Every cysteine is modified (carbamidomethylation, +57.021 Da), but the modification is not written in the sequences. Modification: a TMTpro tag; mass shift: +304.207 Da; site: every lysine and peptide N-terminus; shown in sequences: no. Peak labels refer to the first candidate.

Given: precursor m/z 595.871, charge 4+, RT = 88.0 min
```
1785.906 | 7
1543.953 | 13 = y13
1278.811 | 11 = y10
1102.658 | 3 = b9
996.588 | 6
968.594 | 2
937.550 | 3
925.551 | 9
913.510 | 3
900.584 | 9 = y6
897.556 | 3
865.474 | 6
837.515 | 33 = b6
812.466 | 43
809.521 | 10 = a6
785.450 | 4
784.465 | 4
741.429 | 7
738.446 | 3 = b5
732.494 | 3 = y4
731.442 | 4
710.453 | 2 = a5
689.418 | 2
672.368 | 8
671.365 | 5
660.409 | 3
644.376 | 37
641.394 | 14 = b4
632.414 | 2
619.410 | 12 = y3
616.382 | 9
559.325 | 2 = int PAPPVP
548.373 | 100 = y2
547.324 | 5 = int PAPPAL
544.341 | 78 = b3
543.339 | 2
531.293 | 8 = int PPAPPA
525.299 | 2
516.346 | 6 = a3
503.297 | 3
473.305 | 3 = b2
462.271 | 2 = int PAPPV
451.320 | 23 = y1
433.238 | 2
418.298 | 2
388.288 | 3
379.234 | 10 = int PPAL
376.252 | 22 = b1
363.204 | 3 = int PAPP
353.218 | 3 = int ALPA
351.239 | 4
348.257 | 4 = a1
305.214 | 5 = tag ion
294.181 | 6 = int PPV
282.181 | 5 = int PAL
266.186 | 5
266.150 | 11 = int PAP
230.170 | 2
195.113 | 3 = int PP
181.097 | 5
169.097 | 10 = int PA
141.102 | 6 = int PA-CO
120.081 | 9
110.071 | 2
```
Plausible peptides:
  APAPPVPPAPPALPALAPK 0.99
Calculated monoisotopic mass: 2379.4539 Da
Cleavages seen: 12 of 18
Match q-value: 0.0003
Neutral mass: 2379.455 Da
Order not fixed by the main ion series: P7-A9, P10-L13, P14-A15

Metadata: The biological source of the sample is Rattus norvegicus. Experimental condition: material: hippocampus; time: aged (70 weeks old at start); tmt mix: ethanol gavage and water gavage rats; fraction: 15. The digest was prepared with trypsin. The spectra were recorded on Q Exactive HF.